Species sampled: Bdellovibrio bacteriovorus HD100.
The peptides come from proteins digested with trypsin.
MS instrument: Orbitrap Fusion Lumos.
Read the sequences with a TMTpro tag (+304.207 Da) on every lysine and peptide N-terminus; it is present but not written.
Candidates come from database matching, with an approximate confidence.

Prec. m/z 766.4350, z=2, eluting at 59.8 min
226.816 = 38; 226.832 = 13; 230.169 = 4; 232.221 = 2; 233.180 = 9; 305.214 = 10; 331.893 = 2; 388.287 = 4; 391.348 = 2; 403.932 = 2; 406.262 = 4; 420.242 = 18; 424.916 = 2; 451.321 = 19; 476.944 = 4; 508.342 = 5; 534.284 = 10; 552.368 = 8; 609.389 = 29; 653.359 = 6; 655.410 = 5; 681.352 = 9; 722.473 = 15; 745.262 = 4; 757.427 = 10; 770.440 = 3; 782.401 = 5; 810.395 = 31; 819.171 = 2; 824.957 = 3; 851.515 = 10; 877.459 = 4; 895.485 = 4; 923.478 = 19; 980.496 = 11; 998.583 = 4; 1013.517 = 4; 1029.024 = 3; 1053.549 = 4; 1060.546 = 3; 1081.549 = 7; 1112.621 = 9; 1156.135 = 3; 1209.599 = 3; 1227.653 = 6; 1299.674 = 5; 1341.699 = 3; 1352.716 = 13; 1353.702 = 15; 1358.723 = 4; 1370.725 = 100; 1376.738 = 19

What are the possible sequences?
DNFELGTK
Match confidence: 99%
Other possibilities: nothing close

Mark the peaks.
810.395 b4
609.389 y3
451.321 y1
923.478 b5
420.242 b1
722.473 y4
980.496 b6
757.427 prec-H2O^2
851.515 y5
534.284 b2
305.214 whole tag
681.352 b3
1112.621 y7
552.368 y2
1081.549 b7
653.359 a3
782.401 a4
998.583 y6
895.485 a5
1053.549 a7

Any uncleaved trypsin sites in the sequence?
The peptide contains none.

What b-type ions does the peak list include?
b1, b2, b3, b4, b5, b6 and b7.